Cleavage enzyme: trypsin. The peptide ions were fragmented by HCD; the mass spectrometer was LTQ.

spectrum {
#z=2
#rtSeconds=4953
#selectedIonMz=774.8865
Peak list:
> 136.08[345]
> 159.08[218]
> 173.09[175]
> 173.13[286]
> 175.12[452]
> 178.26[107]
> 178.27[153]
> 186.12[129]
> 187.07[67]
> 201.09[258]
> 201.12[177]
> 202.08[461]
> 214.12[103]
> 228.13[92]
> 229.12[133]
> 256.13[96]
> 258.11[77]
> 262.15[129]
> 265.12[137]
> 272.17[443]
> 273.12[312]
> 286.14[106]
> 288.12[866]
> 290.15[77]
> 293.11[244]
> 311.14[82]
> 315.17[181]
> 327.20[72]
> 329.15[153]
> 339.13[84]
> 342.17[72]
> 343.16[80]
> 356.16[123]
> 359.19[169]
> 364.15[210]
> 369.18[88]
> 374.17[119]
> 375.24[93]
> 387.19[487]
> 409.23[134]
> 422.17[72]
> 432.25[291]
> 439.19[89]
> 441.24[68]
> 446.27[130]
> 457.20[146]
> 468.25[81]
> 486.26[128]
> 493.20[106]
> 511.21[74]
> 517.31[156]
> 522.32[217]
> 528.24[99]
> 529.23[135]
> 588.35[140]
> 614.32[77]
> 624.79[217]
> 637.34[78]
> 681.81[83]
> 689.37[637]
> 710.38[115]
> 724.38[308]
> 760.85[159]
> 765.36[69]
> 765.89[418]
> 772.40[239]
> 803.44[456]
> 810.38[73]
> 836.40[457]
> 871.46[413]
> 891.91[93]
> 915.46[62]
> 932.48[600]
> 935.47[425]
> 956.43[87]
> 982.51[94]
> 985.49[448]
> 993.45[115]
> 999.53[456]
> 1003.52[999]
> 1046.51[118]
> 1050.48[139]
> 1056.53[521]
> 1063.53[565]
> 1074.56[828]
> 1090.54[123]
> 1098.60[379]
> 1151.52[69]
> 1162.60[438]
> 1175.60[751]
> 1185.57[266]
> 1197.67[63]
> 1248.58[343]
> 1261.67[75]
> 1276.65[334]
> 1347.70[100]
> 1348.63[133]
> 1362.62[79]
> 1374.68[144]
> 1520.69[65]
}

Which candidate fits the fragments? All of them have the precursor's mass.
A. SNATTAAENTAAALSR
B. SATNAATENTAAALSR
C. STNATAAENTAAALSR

Selected: A, SNATTAAENTAAALSR. For the b and y ions, the match counts are 16 for A, 11 for B and 12 for C.

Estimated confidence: very high, 99%
Interpreted peaks: y1 175.12; b2 202.08; int(AAA) 214.12; y2 262.15; b3 273.12; int(AAAL) 327.20; b4-H2O 356.16; b4 374.17; y3 375.24; y4 446.27; b5-H2O 457.20; y5 517.31; b6-H2O 528.24; b6-NH3 529.23; y6 588.35; y8 803.44; y9-NH3 915.46; y9 932.48; y10 1003.52; y11 1074.56; y12 1175.60; y13 1276.65; y14 1347.70
Probably mixed in: TVNVEYVSANPTGPMHVGHC(cam)R (3+, m/z 775.70): b2 201.12; b3 315.17; y6 765.36; y8 993.45; y9 1050.48; y10 1151.52; y11 1248.58; y12 1362.62; y14 1520.69